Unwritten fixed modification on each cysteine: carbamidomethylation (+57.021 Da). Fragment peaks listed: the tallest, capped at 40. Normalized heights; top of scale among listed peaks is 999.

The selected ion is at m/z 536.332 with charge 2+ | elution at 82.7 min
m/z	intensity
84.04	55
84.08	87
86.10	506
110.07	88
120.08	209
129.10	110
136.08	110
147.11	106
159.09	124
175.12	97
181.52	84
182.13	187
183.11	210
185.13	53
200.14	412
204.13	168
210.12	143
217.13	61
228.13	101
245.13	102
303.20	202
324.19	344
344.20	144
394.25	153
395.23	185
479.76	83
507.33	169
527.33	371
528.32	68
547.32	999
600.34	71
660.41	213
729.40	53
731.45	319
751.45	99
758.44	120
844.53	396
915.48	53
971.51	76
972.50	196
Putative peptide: QVLAIPFVGK (0.99)
Modifications: none
Elemental formula: C52H86N12O12
Calculated monoisotopic mass: 1070.6488 Da
Share of listed intensity explained: 78%
From protein: ubiquitinyl hydrolase 1 (TGME49_315860, S8ETM4)
Organism: Toxoplasma gondii
Precursor neutral mass: 1070.649 Da
Peaks accounted for:
84.04	55	immonium Q-NH3
84.08	87	immonium K-NH3
86.10	506	immonium L/I
110.07	88	?
120.08	209	immonium F
129.10	110	y1-H2O
136.08	110	?
147.11	106	y1
159.09	124	?
175.12	97	?
181.52	84	?
182.13	187	?
183.11	210	?
185.13	53	internal LA
200.14	412	a2
204.13	168	y2
210.12	143	b2-H2O
217.13	61	internal PF-CO
228.13	101	b2
245.13	102	internal PF
303.20	202	y3
324.19	344	b3-NH3
344.20	144	internal PFV
394.25	153	b4-H2O
395.23	185	b4-NH3
479.76	83	?
507.33	169	b5-H2O
527.33	371	precursor-H2O++
528.32	68	?
547.32	999	y5
600.34	71	?
660.41	213	y6
729.40	53	?
731.45	319	y7
751.45	99	b7-H2O
758.44	120	?
844.53	396	y8
915.48	53	?
971.51	76	?
972.50	196	?

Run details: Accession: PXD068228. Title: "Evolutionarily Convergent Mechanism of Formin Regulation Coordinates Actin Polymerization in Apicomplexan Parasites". The sample is from Toxoplasma gondii ME49. Recorded for this sample: strain: ME49; extract: in-gel tryptic digest. Peptides were produced with trypsin as the protease. Note that the instrument was Orbitrap Eclipse.